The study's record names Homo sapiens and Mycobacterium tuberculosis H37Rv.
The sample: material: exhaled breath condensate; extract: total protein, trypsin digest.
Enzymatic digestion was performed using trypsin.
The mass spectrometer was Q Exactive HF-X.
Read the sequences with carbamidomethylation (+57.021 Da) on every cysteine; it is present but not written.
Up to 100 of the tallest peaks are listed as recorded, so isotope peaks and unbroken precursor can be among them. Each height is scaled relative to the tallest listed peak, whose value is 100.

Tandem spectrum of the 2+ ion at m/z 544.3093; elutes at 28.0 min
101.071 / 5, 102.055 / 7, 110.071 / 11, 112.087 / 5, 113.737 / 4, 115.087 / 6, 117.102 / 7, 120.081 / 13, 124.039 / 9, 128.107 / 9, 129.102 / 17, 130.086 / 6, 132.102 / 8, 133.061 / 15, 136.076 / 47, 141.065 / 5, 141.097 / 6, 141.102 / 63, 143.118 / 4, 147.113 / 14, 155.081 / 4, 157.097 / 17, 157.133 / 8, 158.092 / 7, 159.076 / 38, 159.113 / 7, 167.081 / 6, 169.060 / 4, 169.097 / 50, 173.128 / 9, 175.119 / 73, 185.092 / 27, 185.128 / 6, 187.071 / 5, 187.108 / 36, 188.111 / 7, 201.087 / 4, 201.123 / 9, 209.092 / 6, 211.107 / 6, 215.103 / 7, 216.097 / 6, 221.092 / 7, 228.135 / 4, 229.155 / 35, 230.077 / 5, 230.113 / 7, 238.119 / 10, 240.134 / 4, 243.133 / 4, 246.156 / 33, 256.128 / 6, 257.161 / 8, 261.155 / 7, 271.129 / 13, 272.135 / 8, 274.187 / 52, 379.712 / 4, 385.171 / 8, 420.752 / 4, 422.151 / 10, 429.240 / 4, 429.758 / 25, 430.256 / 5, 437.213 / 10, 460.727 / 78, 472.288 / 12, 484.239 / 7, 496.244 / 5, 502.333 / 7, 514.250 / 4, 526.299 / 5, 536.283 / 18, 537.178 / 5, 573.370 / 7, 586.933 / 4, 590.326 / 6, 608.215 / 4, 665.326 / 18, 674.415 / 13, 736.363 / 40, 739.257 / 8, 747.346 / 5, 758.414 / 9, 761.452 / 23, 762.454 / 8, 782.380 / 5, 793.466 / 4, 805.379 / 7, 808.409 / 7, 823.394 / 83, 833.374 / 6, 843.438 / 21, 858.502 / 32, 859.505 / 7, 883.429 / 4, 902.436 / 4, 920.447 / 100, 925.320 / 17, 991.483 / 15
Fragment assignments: 175.119 = y1+ | 502.333 = y4+ | 573.370 = y5+ | 674.415 = y6+ | 761.452 = y7+ | 858.502 = y8+ | 429.758 = y8++ | 159.076 = b2+ | 230.113 = b3+ | 158.092 = y1-NH3+ | 420.752 = y8-H2O++ | 141.065 = b2-H2O+ | 112.087 = imm(R-NH3) | 430.256 = y8++ iso1 | 762.454 = y7+ iso1 | 859.505 = y8+ iso1
ID: TGAPSTATILR, 0.99
Mods: none; Monoisotopic mass: 1086.6033 Da; Precursor error: +0.7 ppm; From protein: Alpha-(1->3)-arabinofuranosyltransferase (aftC, P9WMZ7); Position in protein: 28-38; Residues the ladder does not order: T1-G2, T8-L10
Probably co-isolated: PAPSAEVFDR (2+, m/z 544.77): 169.097 = b2+ | 437.213 = y3+ | 536.283 = y4+ | 665.326 = y5+ | 736.363 = y6+ | 823.394 = y7+ | 920.447 = y8+ | 991.483 = y9+